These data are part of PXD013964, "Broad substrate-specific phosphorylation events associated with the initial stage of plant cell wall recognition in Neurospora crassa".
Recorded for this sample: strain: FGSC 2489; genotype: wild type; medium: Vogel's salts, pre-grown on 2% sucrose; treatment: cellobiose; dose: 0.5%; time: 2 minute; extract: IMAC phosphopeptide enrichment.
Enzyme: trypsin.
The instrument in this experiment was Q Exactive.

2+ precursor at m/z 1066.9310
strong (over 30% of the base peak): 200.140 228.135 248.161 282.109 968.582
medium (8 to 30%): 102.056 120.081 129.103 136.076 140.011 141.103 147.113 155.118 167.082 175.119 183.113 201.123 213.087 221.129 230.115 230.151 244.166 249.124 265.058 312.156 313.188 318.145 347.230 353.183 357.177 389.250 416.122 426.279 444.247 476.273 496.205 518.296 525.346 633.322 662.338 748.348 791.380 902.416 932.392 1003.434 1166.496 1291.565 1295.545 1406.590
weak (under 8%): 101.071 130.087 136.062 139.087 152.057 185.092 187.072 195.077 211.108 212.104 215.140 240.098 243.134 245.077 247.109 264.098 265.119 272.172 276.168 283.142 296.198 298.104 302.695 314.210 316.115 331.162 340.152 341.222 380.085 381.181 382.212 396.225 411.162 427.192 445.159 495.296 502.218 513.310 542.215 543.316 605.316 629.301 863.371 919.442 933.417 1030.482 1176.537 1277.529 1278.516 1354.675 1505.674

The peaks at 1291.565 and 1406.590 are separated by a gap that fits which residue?
The step is 115.025; aspartate (D) has residue mass 115.027 and matches it.

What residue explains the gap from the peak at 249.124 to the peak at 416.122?
The difference is 166.998, which corresponds to serine (S) with phosphorylation, residue mass 166.998.

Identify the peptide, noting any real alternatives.
TFS(ph)PDVDDEQQEGEEVTK
Confidence: 0.99
Lower-ranked matches: none

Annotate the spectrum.
101.07: Q immonium; 102.06: E immonium; 120.08: F immonium; 129.10: y1-H2O; 130.09: y1-NH3; 147.11: y1; 221.13: a2; 230.15: y2-H2O; 248.16: y2; 249.12: b2; 298.10: internal EGE-H2O; 312.16: internal PDV; 316.12: internal EGE; 318.15: b3-H3PO4; 347.23: y3; 380.09: internal S(ph)PD; 416.12: b3; 445.16: internal DVDD; 476.27: y4; 605.32: y5; 662.34: y6; 791.38: y7; 902.42: y8-NH3; 919.44: y8; 1176.54: y10; 1291.57: y11; 1406.59: y12; 1505.67: y13

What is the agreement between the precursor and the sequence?
The calculated m/z equals 1066.9308; accordingly, the error equals +0.2 ppm.

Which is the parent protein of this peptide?
Rrn9 domain-containing protein (NCU00926, Q7SFC1), residues 590 to 607.